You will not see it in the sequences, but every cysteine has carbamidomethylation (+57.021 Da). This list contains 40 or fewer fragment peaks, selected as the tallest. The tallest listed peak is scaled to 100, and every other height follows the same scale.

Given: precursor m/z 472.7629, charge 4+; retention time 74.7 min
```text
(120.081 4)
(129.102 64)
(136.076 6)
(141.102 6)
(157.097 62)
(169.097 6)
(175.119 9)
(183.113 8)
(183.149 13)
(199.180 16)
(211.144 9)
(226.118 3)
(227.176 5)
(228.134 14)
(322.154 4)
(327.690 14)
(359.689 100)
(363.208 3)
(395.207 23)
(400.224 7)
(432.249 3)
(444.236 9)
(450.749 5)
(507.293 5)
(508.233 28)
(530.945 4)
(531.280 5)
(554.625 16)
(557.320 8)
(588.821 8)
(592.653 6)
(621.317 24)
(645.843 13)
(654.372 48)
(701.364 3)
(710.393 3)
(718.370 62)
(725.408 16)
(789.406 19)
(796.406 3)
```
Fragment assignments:
y(1)	175.119
y(6)++	400.224
y(7)++	450.749
y(8)++	507.293
y(9)++	588.821
y(10)++	645.843
y(13)+++	530.945
y(14)+++	554.625
b(2)	227.176
a(2)	199.180
Y immonium	136.076
y(13)+++ isotope	531.280
Candidates, best first:
1) ILAGDKNYITPEELRR (confidence 0.90)
Chemical formula: C83H138N24O26 | Precursor error: +0.6 ppm | Intensity explained: 15% | Protein match: Alpha-actinin-3 (Actn3, O88990) | Position in protein: 843-858 | Taxon: Mus musculus | Residues the ladder does not order: G4-K6, P11-R15

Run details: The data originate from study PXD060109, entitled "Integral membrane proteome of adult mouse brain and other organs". Organism(s): Mus musculus. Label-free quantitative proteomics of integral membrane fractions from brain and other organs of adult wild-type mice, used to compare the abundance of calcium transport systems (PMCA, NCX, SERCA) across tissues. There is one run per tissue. Sample details: genotype: wild type; material: skeletal muscle; extract: integral membrane fraction (carbonate-extracted); time: adult. Protease used: trypsin.